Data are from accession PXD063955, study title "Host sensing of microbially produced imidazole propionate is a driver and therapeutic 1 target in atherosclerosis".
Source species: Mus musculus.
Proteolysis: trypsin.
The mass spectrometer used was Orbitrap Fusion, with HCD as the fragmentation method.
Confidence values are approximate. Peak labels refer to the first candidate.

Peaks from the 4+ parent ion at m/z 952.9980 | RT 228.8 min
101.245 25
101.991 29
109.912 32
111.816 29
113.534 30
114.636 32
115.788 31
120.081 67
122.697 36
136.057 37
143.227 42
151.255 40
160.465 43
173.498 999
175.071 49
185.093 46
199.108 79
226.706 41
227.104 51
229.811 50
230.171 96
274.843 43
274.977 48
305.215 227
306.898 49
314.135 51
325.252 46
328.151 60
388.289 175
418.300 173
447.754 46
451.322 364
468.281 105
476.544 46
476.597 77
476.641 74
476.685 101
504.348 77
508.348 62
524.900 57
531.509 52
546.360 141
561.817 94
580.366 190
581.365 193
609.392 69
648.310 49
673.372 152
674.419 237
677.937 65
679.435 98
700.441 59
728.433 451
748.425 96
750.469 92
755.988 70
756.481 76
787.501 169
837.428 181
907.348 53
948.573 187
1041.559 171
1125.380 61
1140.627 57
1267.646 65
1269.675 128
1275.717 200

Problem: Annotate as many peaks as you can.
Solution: 451.322 = y1 +K[+304.2071], 580.366 = y2 +E, 679.435 = y3 +V, 750.469 = y4 +A, 948.573 = y6 +PT, 1275.717 = y9 +PET, 468.281 = b1 +[+304.2071]-Y, 581.365 = b2 +L, 728.433 = b3 +F, 1041.559 = b6 +PSE, 1140.627 = b7 +V, 1269.675 = b8 +E, 1267.646 = b16++, 700.441 = a3, 314.135 = PSE internal, 328.151 = PET internal, 748.425 = DEAK[+304.2071] internal, 120.081 = imm(F), 305.215 = intact tag

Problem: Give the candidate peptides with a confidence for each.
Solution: [+304.2071]-YLFPSEVELDC[+57.0215]EDEAK[+304.2071]PETPTAVEK[+304.2071]
Match probability: 99%